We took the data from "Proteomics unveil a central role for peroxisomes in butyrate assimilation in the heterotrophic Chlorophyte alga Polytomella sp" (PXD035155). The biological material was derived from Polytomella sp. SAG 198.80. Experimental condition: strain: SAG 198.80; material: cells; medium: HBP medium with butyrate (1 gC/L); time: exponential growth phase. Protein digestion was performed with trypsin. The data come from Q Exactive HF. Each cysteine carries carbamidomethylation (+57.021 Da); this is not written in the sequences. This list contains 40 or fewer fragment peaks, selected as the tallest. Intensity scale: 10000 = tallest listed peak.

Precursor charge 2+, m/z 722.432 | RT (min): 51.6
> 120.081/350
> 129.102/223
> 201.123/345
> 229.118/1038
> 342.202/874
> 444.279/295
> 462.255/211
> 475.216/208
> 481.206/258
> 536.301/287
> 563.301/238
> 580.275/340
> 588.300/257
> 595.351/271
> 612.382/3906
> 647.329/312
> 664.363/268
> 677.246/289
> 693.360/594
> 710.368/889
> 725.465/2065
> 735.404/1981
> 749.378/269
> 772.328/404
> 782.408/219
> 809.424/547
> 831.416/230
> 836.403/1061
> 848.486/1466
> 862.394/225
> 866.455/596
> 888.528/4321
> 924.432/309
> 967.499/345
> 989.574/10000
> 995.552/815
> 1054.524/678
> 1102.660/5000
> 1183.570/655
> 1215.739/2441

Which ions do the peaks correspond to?
y8 (989.57); y9 (1102.66); y7 (888.53); y5 (612.38); y10 (1215.74); y6 (725.47); b2 (229.12); b3 (342.20); a2 (201.12); y5-17 (595.35)

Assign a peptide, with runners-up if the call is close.
VELLTYLPIVQR (firm)

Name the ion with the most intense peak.
The signal at m/z 989.574 corresponds to y8, namely the last 8 residues (TYLPIVQR), charge 1+.